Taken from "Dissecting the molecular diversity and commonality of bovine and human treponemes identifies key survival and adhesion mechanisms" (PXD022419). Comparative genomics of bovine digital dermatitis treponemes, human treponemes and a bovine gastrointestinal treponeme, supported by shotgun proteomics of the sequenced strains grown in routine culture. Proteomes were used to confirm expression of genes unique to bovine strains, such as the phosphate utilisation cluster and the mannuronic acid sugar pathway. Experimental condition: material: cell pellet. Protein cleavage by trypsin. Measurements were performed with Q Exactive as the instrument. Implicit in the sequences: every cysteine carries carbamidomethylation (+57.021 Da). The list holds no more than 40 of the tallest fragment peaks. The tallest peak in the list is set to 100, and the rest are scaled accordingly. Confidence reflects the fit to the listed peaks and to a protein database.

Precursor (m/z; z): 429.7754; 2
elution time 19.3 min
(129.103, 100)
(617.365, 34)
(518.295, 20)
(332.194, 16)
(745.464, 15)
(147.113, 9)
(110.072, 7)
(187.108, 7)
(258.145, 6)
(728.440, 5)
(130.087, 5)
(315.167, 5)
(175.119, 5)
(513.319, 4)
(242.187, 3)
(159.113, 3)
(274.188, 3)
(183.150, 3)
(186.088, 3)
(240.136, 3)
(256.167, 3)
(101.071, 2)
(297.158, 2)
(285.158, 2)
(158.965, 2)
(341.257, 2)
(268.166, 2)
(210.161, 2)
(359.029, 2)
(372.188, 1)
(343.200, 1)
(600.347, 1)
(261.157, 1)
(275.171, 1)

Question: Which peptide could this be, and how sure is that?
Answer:
1. IKVSVGQK 99%

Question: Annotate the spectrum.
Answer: [(147.113, "y1"), (275.171, "y2"), (332.194, "y3"), (518.295, "y5"), (617.365, "y6"), (745.464, "y7"), (242.187, "b2"), (341.257, "b3"), (129.103, "y1-H2O"), (130.087, "y1-NH3"), (258.145, "y2-NH3"), (315.167, "y3-NH3"), (600.347, "y6-NH3"), (728.440, "y7-NH3"), (159.113, "int. VS-CO"), (186.088, "int. GQ"), (187.108, "int. VS"), (285.158, "int. VGQ"), (343.200, "int. VSVG"), (372.188, "int. SVGQ"), (101.071, "imm(Q)")]

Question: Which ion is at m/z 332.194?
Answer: The peak at m/z 332.194 belongs to y3, i.e. the last 3 residues (GQK), charge 1+.